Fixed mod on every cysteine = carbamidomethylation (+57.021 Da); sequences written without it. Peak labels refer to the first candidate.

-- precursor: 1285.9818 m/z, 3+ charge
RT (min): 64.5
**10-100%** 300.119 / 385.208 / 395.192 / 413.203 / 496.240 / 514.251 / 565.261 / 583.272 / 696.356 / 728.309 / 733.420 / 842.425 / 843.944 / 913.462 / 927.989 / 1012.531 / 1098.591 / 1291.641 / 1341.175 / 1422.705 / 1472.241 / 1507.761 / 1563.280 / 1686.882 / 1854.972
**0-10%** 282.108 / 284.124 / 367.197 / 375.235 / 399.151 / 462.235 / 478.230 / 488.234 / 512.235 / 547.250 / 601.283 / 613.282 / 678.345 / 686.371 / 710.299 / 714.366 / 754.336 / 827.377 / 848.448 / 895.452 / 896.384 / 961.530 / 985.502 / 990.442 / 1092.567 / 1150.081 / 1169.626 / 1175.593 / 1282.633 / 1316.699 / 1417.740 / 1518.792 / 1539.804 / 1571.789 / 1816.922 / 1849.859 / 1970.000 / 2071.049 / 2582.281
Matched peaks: 375.24 y3+ +LSR | 733.42 y7+ | 848.45 y8+ +D | 961.53 y9+ +L | 1098.59 y10+ +H | 1169.63 y11+ +A | 1316.70 y12+ +F | 1417.74 y13+ +T | 1518.79 y14+ +T | 1686.88 y16+ +PA | 843.94 y16++ | 1854.97 y18+ +PA | 927.99 y18++ | 1970.00 y19+ +D | 985.50 y19++ | 2071.05 y20+ +T | 1092.57 y21++ +L | 1150.08 y22++ +D | 2582.28 y25+ +PAD | 1291.64 y25++ | 1341.18 y26++ +V | 1422.71 y27++ +Y | 1472.24 y28++ +V | 1507.76 y29++ +A | 1571.79 y30++ +Q | 300.12 b3+ +(+26)-EGS | 413.20 b4+ +I | 514.25 b5+ +T | 601.28 b6+ +S | 714.37 b7+ +I | 842.43 b8+ +Q | 913.46 b9+ +A | 1012.53 b10+ +V | 1175.59 b11+ +Y | 1282.63 y25-H2O++ | 1563.28 y30-NH3++ | 282.11 b3-H2O+ | 395.19 b4-H2O+ | 496.24 b5-H2O+ | 583.27 b6-H2O+ | 696.36 b7-H2O+ | 895.45 b9-H2O+ | 385.21 a4+ | 686.37 a7+ | 284.12 internal PAD | 399.15 internal PADD | 462.24 internal QAVY | 512.24 internal PADDL | 613.28 internal PADDLT
Interpretation: (+26)-EGSITSIQAVYVPADDLTDPAPATTFAHLDGTTVLSR (90%)
Mods: an acetaldehyde adduct on the N-terminus
Calculated monoisotopic mass: 3854.9214 Da
Protein: ATP synthase subunit beta (atpD, P26527)
Neutral mass: 3854.924 Da
Residues the ladder does not order: E1-S3, P13-D15, P20-A21, P22-A23, G31-V34, L35-R37

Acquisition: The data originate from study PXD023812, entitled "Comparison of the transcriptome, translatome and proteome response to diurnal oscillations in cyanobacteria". The sample comes from Synechocystis sp. PCC 6803 substr. GT-I. Sample details: strain: PCC 6803 substrain GT-I; material: cells; medium: BG-11; setting: turbidostat photobioreactor, artificial day-night light regime, 7% CO2. The proteins underwent trypsin digestion. The peptide ions were fragmented by HCD; the mass spectrometer was Q Exactive HF.